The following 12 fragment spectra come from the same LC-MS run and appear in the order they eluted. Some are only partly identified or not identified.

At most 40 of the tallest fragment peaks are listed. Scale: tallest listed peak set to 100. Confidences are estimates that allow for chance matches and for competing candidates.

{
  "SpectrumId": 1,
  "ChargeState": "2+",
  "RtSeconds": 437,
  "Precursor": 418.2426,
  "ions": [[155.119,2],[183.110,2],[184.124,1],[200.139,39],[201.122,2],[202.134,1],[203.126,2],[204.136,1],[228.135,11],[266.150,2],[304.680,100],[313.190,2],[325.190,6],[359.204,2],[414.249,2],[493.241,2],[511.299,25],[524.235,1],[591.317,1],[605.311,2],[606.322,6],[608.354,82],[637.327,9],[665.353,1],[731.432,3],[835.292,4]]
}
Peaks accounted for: 414.25 y4+ | 511.30 y5+ +P | 608.35 y6+ +P | 304.68 y6++ | 228.14 b2+ +NL | 325.19 b3+ +P | 200.14 a2+ | 266.15 internal PPA
Assignment: NLPPAPAR (confidence 0.90)
PTMs: none
Monoisotopic mass: 834.4712 Da
Error: -0.6 ppm

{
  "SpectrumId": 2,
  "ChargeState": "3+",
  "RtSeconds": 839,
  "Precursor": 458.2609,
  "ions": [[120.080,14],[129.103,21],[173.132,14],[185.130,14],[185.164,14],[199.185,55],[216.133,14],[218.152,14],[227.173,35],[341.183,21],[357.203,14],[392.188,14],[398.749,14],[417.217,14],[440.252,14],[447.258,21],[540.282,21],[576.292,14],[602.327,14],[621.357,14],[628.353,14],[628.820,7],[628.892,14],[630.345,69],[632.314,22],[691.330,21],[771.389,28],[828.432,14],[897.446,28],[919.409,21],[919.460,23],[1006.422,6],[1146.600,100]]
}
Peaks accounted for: 218.15 y2+ +AK | 447.26 y4+ +TQ | 576.29 y5+ +E | 691.33 y6+ +D | 1146.60 y10+ | 630.35 y11++ +L | 227.17 b2+ +LL | 129.10 y1-H2O+
Assignment: LLVKDLDETQAK (confidence 0.99)
PTMs: none
Monoisotopic mass: 1371.7609 Da
Error: -0.1 ppm

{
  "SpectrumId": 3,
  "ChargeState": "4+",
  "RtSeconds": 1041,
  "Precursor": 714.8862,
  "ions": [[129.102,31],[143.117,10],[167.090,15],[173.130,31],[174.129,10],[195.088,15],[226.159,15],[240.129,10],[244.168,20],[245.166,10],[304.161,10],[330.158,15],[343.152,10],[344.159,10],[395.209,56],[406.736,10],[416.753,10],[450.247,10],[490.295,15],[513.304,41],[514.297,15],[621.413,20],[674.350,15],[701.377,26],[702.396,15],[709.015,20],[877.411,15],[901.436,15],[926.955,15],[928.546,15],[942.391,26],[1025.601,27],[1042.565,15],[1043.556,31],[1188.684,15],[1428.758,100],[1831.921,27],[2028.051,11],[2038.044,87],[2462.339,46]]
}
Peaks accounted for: 244.17 y2+ +PK | 701.38 y6+ | 928.55 y8+ +VK | 1025.60 y9+ +P | 513.30 y9++ | 1188.68 y10+ +Y | 2462.34 y22+ | 395.21 b4+ | 1831.92 b17+ | 2028.05 b19+ +PV | 129.10 y1-H2O+ | 406.74 y7-NH3++ | 173.13 a2+ | 1428.76 precursor++
Assignment: SIGHPGSMHLRPISTPYPVKESLQPK (confidence 0.90)
PTMs: none
Monoisotopic mass: 2855.5116 Da
Error: +1.4 ppm

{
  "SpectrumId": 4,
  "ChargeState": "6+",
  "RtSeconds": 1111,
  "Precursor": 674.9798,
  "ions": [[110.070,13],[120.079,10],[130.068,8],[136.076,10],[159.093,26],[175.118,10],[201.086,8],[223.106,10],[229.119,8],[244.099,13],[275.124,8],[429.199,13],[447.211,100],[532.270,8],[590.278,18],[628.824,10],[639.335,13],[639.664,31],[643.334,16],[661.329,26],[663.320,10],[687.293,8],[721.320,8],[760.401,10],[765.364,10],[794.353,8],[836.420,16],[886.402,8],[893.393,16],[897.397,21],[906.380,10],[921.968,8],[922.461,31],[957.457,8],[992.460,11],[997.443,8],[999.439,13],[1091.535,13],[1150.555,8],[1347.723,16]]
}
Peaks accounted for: 447.21 y4+ | 643.33 y6+ +PV | 886.40 y8+ +EN | 957.46 y9+ +A | 906.38 b16++ | 999.44 b17++ +W | 275.12 y2-H2O+ | 429.20 y4-H2O+ | 897.40 b16-H2O++ | 110.07 imm H | 136.08 imm Y | 159.09 imm W
Assignment: MQQYHDKDNSTVSYGGWVEGGHVQEGVVAENPVPGHH (confidence 0.60)

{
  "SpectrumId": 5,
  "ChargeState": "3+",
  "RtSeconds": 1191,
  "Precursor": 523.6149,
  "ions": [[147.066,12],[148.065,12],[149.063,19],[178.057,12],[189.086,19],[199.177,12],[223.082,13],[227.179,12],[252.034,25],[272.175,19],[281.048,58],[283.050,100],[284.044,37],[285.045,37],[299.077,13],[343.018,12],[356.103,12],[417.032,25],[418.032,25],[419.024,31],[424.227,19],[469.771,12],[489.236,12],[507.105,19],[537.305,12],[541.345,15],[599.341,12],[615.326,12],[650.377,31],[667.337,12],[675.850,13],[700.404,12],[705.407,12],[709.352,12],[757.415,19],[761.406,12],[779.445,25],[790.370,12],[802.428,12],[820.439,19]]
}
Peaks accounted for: 424.23 y3+ +YNK | 537.31 y4+ +L | 650.38 y5+ +I | 779.45 y6+ +E | 761.41 y6-H2O+
Assignment: VGKYDNIEILYNK (confidence 0.90)
PTMs: none
Monoisotopic mass: 1567.8246 Da
Error: -1.1 ppm

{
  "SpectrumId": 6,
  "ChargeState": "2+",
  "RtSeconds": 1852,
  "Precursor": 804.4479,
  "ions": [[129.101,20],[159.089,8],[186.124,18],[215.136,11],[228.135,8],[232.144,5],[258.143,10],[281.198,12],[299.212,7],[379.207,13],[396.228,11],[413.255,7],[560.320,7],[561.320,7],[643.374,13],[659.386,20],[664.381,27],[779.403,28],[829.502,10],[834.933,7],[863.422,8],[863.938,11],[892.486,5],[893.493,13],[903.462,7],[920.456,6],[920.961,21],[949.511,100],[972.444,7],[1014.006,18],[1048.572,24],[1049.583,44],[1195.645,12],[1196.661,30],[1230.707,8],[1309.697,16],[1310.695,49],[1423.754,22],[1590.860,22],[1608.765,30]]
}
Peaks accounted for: 232.14 y2+ +GR | 379.21 y3+ +F | 664.38 y6+ +ATL | 779.40 y7+ +D | 892.49 y8+ +L | 949.51 y9+ +G | 1048.57 y10+ +V | 1195.65 y11+ +F | 1309.70 y12+ +N | 186.12 b2+ +GK | 299.21 b3+ +L | 413.26 b4+ +N | 560.32 b5+ +F | 659.39 b6+ +V | 829.50 b8+ +GL | 281.20 b3-H2O+ | 396.23 b4-NH3+ | 228.14 internal LN
Assignment: GKLNFVGLDATLFGR (confidence 0.99)
PTMs: none
Monoisotopic mass: 1606.8831 Da
Error: -1.2 ppm

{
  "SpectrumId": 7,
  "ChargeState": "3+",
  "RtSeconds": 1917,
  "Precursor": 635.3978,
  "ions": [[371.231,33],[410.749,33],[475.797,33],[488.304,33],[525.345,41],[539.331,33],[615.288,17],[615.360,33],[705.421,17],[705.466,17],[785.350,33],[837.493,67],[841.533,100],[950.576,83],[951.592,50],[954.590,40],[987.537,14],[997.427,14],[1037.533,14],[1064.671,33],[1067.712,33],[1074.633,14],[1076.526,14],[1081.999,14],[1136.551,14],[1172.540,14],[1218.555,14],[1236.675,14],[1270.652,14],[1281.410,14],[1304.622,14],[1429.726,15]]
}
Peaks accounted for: 615.36 y5+ | 841.53 y7+ +LL | 1067.71 y9+ +II | 525.35 b5+ | 837.49 b8+ +PTN | 950.58 b9+ +I | 475.80 b9++
Assignment: RAAILPTNIILLQNVVR (confidence 0.90)
PTMs: none
Monoisotopic mass: 1903.1731 Da
Error: -0.8 ppm

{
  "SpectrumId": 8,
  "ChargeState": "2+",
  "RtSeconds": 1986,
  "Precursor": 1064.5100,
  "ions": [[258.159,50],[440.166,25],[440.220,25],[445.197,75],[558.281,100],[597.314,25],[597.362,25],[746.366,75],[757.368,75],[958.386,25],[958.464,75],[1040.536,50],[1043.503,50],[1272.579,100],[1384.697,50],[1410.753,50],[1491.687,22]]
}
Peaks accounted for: 958.46 y8+ | 1272.58 y11+ +GEQ | 445.20 b4+ | 558.28 b5+ +I | 757.37 b7+ +AQ
Assignment: SDLEIAQVGEQFDSTFDVK (confidence 0.90)
PTMs: none
Monoisotopic mass: 2127.0008 Da
Error: +2.2 ppm

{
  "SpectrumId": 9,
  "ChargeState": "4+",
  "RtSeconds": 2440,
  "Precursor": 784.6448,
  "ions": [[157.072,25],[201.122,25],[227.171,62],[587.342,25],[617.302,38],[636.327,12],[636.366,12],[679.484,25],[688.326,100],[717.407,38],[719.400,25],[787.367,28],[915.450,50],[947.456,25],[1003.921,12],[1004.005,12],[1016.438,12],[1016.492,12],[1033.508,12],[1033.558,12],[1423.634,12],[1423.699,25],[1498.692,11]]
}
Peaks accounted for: 688.33 y7+ | 915.45 y9+ +QV | 1016.49 y10+ +T | 227.17 b2+ +IL | 1423.70 b12+ | 947.46 b16++ | 1004.01 b17++ +I
Assignment: ILAQDDPHQYLEQINDILTQVASNDPGK (confidence 0.90)
PTMs: none
Monoisotopic mass: 3134.5520 Da
Error: -0.6 ppm

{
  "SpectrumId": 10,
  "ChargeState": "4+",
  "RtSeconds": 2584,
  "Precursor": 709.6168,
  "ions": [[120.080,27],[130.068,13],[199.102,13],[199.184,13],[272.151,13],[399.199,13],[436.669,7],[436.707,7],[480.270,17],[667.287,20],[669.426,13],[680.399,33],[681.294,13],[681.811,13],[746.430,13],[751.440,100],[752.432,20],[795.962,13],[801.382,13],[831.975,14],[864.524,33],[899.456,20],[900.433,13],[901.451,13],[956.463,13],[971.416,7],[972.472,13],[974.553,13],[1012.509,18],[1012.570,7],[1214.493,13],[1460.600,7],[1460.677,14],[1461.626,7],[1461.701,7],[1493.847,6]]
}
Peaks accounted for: 680.40 y6+ | 751.44 y7+ +A | 864.52 y8+ +L | 681.29 b11++ | 1460.68 b12+ +V | 120.08 imm F
Assignment: FDINNPDHFNFVVGGANLLASIYGLK (confidence 0.60)

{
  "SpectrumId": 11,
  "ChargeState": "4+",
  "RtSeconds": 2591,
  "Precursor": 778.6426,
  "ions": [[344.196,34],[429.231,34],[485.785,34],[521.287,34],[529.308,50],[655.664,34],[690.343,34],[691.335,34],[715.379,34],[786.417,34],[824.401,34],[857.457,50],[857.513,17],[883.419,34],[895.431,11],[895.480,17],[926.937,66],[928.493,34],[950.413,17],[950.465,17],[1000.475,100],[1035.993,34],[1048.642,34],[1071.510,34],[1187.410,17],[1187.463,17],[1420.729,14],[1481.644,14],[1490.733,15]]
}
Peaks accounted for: 690.34 y6+ | 1420.73 y13+ | 883.42 y16++ +TDE | 926.94 y17++ +S | 1000.48 y18++ +F | 1035.99 y19++ +A | 1071.51 y20++ +A | 715.38 b6+ | 786.42 b7+ +A | 857.46 b8+ +A | 429.23 b8++ | 521.29 b10++ +IA | 824.40 y15-NH3++
Assignment: SWKEIAAAIAAFSTDESDLSSKITELGDR (confidence 0.90)
PTMs: none
Monoisotopic mass: 3110.5408 Da
Error: +0.2 ppm

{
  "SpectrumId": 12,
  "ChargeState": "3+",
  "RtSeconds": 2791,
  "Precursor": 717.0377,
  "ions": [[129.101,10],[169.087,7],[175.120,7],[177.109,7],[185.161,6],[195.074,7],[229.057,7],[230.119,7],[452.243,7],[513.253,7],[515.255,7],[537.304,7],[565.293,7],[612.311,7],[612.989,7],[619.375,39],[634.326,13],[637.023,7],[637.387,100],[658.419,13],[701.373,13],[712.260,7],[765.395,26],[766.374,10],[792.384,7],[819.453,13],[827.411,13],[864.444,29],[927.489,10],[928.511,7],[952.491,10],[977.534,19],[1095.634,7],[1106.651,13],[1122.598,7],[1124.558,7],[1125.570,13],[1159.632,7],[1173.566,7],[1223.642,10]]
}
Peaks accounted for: 175.12 y1+ +R | 634.33 y5+ | 864.44 y7+ +VM | 977.53 y8+ +L | 1124.56 y9+ +M(ox) | 1223.64 y10+ +V | 612.31 y10++ | 513.25 b5+ | 827.41 b8+ +SNL | 1159.63 y10-CH4SO+
Assignment: MNPAVSNLVVM(ox)LVMM(ox)QLAR (confidence 0.80) / MNPAVSNLVVM(ox)LVM(ox)MQLAR (confidence 0.05)

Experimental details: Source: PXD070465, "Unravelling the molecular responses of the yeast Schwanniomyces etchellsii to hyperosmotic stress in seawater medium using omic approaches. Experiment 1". The digestion used trypsin. The measurements were made on TripleTOF 6600+.